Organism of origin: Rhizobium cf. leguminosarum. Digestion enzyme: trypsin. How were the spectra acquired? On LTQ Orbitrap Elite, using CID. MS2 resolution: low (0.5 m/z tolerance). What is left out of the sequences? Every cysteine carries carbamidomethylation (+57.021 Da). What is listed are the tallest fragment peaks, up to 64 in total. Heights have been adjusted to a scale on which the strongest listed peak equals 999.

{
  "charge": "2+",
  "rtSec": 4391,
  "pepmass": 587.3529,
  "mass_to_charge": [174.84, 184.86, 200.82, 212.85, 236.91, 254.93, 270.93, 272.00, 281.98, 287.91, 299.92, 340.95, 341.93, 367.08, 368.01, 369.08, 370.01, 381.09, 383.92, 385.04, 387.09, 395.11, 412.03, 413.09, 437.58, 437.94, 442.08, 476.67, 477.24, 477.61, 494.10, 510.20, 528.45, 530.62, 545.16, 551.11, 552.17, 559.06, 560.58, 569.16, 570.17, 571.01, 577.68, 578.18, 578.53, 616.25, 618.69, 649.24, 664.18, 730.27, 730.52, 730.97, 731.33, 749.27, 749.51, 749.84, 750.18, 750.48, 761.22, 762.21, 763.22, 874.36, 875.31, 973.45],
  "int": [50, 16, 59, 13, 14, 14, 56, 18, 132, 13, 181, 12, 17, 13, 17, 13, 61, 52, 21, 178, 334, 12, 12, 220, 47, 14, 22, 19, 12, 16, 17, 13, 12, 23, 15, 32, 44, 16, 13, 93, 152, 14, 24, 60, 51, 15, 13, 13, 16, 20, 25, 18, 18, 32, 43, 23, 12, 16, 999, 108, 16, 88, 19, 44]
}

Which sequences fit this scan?
ISVIPLGGYVR, 0.99

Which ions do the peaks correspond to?
m/z 174.84: y1
m/z 200.82: b2
m/z 281.98: b3-H2O
m/z 299.92: b3
m/z 381.09: y7++
m/z 385.04: a4
m/z 413.09: b4
m/z 437.58: y8++
m/z 530.62: y10++
m/z 551.11: y5
m/z 578.18: precursor-H2O++
m/z 761.22: y7
m/z 762.21: y7 isotope
m/z 874.36: y8
m/z 875.31: y8 isotope
m/z 973.45: y9